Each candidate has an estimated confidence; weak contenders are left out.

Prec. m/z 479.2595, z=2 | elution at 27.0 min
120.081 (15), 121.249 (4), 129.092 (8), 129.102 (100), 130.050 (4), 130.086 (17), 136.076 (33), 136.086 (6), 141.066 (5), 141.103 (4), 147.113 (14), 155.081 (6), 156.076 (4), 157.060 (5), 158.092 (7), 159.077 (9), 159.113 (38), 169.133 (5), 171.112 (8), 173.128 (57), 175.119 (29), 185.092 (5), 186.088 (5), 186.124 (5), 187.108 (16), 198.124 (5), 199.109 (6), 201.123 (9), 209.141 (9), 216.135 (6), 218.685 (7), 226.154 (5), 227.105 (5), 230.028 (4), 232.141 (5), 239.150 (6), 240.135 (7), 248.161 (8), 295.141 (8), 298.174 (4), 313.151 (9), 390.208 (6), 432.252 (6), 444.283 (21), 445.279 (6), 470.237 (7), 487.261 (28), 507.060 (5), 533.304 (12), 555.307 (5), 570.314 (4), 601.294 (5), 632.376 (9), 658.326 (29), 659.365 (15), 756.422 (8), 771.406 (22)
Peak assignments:
175.119	y1
232.141	y2
390.208	y4
487.261	y5
658.326	y7
771.406	y8
187.108	b2
158.092	y1-NH3
470.237	y5-NH3
159.113	a2
313.151	internal-PGTG
Proposed peptide: SVIGNPGTGR
Certainty: very strong, 99%
Alternatives: none in contention
PTMs: none | Formula: C39H68N14O14 | Share of listed intensity explained: 28% | Neutral mass: 956.504 Da

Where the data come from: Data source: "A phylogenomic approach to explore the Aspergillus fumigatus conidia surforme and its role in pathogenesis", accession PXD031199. Experimental condition: material: conidial surface peptides (trypsin shaving); medium: potato dextrose agar. Digestion was done with trypsin. What were the spectra measured on? Q Exactive HF.